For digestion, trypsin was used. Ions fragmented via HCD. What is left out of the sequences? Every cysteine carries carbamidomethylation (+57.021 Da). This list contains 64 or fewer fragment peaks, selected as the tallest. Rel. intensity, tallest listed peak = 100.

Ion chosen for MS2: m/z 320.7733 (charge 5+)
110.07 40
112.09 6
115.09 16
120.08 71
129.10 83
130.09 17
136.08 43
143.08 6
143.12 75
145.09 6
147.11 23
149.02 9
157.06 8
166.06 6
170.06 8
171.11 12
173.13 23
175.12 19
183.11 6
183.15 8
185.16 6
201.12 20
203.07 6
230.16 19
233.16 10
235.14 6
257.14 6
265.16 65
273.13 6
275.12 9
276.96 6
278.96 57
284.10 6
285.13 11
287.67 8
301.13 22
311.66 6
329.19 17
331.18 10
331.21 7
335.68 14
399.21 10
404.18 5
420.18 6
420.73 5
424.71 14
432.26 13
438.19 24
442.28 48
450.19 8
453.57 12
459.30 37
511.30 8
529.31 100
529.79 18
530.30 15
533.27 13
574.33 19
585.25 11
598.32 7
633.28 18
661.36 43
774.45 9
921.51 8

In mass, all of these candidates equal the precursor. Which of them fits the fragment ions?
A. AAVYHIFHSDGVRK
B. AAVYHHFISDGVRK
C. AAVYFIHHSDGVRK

B.

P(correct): 0.99
Explained peaks:
m/z 110.07: H immonium
m/z 112.09: R-NH3 immonium
m/z 115.09: a(2)
m/z 120.08: F immonium
m/z 129.10: y(1)-H2O
m/z 130.09: y(1)-NH3
m/z 136.08: Y immonium
m/z 143.08: b(2)
m/z 147.11: y(1)
m/z 230.16: y(4)++
m/z 287.67: y(5)++
m/z 399.21: y(10)+++
m/z 438.19: int. YHH
m/z 442.28: y(4)-NH3
m/z 453.57: y(11)+++
m/z 459.30: y(4)
m/z 529.79: y(9)++
m/z 574.33: y(5)
m/z 585.25: int. YHHF
m/z 598.32: y(10)++
m/z 661.36: y(6)
m/z 774.45: y(7)
m/z 921.51: y(8)